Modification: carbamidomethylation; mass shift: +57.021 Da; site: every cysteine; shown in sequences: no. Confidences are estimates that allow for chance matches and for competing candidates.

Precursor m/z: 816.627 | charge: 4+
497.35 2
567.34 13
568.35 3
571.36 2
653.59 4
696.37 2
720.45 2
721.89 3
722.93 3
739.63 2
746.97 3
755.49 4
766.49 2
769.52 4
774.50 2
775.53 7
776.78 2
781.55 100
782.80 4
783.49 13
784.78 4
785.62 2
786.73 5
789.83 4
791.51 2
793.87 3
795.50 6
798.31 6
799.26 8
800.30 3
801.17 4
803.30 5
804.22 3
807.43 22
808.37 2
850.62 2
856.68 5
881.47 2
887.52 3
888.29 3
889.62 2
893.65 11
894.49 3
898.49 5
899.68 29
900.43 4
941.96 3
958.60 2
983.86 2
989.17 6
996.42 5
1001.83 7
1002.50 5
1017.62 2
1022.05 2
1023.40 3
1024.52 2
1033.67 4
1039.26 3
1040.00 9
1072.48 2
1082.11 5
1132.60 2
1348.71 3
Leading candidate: NEDKKDDQPATNTMTDTAGETTDSEPPIIK via the M+1 peak (prob. 0.80)
Peak identities: 567.34 y5; 568.35 y5 M+1; 696.37 y6; 783.49 y7; 898.49 y8; 899.68 b25^3+; 1017.62 b19^2+; 1082.11 b20^2+; 1132.60 b21^2+; 1348.71 b25^2+

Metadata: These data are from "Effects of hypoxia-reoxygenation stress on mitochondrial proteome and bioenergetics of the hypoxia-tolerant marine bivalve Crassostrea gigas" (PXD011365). Sample: Magallana gigas. Conditions of this sample: material: gill mitochondria; extract: phosphoprotein-enriched mitochondrial proteins. Protease used: trypsin. Fragmentation was carried out by CID. Expect fragment mass errors of up to 0.5 m/z.